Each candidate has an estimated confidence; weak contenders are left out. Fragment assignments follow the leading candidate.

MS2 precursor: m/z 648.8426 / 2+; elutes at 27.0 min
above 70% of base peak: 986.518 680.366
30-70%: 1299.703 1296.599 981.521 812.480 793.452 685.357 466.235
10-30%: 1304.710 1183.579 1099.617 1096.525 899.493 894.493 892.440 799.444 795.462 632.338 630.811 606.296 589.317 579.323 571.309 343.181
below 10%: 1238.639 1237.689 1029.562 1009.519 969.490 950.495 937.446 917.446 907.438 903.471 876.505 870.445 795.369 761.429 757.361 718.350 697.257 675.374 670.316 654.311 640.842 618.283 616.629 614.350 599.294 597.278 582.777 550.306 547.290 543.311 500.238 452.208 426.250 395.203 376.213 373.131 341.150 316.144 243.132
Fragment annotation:
395.203 y3
466.235 y4
579.323 y5
680.366 y6
793.452 y7
894.493 y8
981.521 y9
1183.579 y11
316.144 b3
718.350 b7
599.294 b6-H2O
Putative peptide: LSDSTLTLAYGR
Reliability: 0.99
Elemental formula: C56H93N15O20
Precursor error: -1.1 ppm
Explained intensity: 30%
Bonds covered: 8 of 11
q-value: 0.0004
Source protein: ABC transporter domain-containing protein (PDIGIT_LOCUS577, A0A9W4U217)
Residues: 216-227
Measured neutral mass: 1295.671 Da
Specificity: one end was not made by the enzyme
Order taken from the database: S2-D3, Y10-R12

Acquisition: Biological source: Periconia digitata. Conditions of this sample: strain: Y3 (CNCM I-4278); material: mycelium. Digestion was done with trypsin. Spectra were acquired on timsTOF Pro.